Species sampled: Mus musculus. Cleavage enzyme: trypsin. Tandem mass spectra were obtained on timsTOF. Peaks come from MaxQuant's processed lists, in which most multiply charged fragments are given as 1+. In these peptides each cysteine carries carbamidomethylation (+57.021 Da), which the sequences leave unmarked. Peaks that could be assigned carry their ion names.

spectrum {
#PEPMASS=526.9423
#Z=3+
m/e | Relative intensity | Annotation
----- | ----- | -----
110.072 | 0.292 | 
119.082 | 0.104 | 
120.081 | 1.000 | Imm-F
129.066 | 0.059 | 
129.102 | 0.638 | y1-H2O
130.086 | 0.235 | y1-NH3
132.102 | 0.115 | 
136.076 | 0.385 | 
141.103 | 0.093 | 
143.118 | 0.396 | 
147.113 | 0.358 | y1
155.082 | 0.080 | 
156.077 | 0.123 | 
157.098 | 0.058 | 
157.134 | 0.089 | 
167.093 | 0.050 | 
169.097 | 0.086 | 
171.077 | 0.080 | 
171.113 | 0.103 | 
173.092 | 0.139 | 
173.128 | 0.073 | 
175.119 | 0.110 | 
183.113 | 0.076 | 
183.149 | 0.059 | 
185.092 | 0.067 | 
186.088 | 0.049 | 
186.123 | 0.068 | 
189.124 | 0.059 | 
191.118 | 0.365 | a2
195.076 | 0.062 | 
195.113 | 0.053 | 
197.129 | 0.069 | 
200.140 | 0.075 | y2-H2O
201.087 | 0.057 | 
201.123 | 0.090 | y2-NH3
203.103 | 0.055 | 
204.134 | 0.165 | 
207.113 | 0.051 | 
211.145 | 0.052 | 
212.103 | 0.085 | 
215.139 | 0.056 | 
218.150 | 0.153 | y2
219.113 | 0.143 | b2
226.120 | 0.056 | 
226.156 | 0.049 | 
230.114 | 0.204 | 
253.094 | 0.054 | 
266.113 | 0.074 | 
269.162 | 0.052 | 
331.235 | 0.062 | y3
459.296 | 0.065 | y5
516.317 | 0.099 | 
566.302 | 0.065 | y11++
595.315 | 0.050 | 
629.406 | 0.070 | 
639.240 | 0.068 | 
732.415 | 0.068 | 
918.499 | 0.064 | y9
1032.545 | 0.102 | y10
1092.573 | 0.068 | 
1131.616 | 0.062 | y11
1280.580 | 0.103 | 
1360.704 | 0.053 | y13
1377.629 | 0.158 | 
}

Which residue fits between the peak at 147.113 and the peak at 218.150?
The peaks are 71.037 apart, matching alanine (A) with residue mass 71.037.

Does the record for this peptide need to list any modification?
No modifications to list.

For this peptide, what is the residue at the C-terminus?
K (lysine).

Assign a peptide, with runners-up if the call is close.
AFTQVNSEDKGALAK (almost certain)